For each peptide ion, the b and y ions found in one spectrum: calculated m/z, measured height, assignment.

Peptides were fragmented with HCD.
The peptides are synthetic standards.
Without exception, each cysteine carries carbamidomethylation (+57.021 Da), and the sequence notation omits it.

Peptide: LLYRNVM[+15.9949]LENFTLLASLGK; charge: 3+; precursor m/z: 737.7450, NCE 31
147.113 : 15% (y1)
204.134 : 37% (y2)
227.175 : 41% (b2)
317.218 : 21% (y3)
380.229 : 20% (b6++)
404.250 : 49% (y4)
453.747 : 66% (b7++)
475.287 : 60% (y5)
510.289 : 13% (b8++)
546.340 : 6% (b4)
574.810 : 11% (b9++)
588.372 : 66% (y6)
631.832 : 16% (b10++)
660.383 : 17% (b5)
701.456 : 62% (y7)
705.366 : 30% (b11++)
755.890 : 7% (b12++)
759.451 : 37% (b6)
776.426 : 7% (y14++)
802.503 : 100% (y8)
906.487 : 74% (b7)
911.498 : 3% (y16++)
949.572 : 38% (y9)
993.030 : 35% (y17++)
1019.571 : 38% (b8)
1049.572 : 10% (y18++)
1063.615 : 58% (y10)
1148.613 : 29% (b9)
1192.657 : 14% (y11)
1262.656 : 18% (b10)
1305.741 : 6% (y12)
1409.725 : 4% (b11)
1510.772 : 3% (b12)

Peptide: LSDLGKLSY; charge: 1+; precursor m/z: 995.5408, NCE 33
182.081 : 2% (y1)
201.123 : 16% (b2)
269.113 : 4% (y2)
316.150 : 100% (b3)
382.197 : 3% (y3)
429.234 : 26% (b4)
486.256 : 28% (b5)
510.292 : 25% (y4)
567.314 : 22% (y5)
614.351 : 37% (b6)
680.398 : 11% (y6)
727.435 : 87% (b7)
795.425 : 4% (y7)
814.467 : 30% (b8)
882.457 : 3% (y8)

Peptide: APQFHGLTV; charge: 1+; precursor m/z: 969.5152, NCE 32
169.097 : 4% (b2)
219.134 : 6% (y2)
297.156 : 21% (b3)
444.224 : 29% (b4)
526.298 : 100% (y5)
581.283 : 80% (b5)
638.305 : 77% (b6)
673.367 : 32% (y6)
751.389 : 81% (b7)
801.425 : 8% (y7)
852.436 : 32% (b8)
898.478 : 27% (y8)

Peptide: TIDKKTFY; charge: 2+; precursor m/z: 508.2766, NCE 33
182.081 : 48% (y1)
215.139 : 38% (b2)
329.150 : 19% (y2)
330.166 : 11% (b3)
343.697 : 4% (y5++)
344.205 : 2% (b6++)
401.211 : 19% (y6++)
417.740 : 8% (b7++)
430.197 : 3% (y3)
457.753 : 29% (y7++)
458.261 : 16% (b4)
558.292 : 31% (y4)
586.356 : 10% (b5)
686.387 : 28% (y5)
687.404 : 18% (b6)
801.414 : 100% (y6)
834.472 : 7% (b7)
914.498 : 4% (y7)

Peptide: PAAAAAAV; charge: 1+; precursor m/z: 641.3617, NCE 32
169.097 : 29% (b2)
189.123 : 4% (y2)
240.134 : 82% (b3)
260.160 : 2% (y3)
311.171 : 99% (b4)
331.198 : 1% (y4)
382.208 : 100% (b5)
402.235 : 2% (y5)
453.246 : 86% (b6)
524.283 : 31% (b7)

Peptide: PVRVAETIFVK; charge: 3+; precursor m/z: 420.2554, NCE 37
147.113 : 100% (y1)
177.118 : 13% (b3++)
197.128 : 7% (b2)
226.653 : 6% (b4++)
246.181 : 46% (y2)
262.171 : 17% (b5++)
326.692 : 13% (b6++)
353.230 : 29% (b3)
368.716 : 5% (y6++)
377.216 : 21% (b7++)
393.250 : 35% (y3)
433.758 : 1% (b8++)
452.298 : 11% (b4)
506.334 : 9% (y4)
523.335 : 26% (b5)
531.819 : 3% (y9++)
581.353 : 7% (y10++)
607.381 : 6% (y5)
652.378 : 61% (b6)
736.424 : 22% (y6)
753.425 : 85% (b7)
866.509 : 32% (b8)
1013.578 : 7% (b9)